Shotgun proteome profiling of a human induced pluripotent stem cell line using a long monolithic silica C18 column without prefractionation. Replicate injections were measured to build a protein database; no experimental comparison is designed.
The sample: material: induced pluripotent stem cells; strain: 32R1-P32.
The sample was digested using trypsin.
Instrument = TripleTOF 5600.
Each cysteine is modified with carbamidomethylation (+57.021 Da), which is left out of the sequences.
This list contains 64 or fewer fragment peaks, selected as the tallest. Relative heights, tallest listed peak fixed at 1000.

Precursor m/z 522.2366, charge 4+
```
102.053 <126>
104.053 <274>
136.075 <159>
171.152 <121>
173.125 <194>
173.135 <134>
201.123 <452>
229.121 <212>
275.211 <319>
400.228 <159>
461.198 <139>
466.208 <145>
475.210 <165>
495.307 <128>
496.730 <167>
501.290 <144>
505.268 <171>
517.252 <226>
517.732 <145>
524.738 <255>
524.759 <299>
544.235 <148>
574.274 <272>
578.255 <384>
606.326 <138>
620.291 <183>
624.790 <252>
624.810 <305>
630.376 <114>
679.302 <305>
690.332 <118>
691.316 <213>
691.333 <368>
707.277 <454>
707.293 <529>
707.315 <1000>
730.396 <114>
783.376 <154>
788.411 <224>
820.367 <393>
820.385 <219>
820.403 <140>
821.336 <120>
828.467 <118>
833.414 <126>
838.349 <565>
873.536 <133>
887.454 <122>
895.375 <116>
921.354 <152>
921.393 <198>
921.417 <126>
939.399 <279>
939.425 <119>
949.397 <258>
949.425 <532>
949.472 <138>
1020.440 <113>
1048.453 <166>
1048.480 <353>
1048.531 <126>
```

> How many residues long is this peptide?
Number of residues: 17.

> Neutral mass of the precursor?
The neutral mass is 2084.917 Da, from (m/z − 1.00728) × 4.

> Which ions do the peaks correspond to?
838.349,b(6)
707.293,b(5)
201.123,internal TV
820.367,y(7)
578.255,b(4)
691.333,y(6)
1048.480,y(9)
275.211,y(2)
624.810,y(11)^2
679.302,a(5)
939.399,b(7)
104.053,M immonium
574.274,y(10)^2
949.397,y(8)
524.738,y(9)^2
624.790,b(10)-H2O^2
229.121,internal VE
921.393,b(7)-H2O
620.291,y(5)
505.268,y(4)
475.210,y(8)^2
136.075,Y immonium
544.235,internal REEE
517.732,parent-H2O^4
466.208,y(8)-H2O^2
461.198,b(7)-H2O^2
690.332,y(12)^2
1020.440,b(8)-H2O

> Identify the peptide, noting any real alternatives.
YREEEMTVVEEADDDKK
Reliability: very strong, 99%

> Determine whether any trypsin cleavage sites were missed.
n = 2; after R2 and K16.

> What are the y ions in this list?
y2, y4, y5, y6, y7, y8, y9, y10, y11 and y12.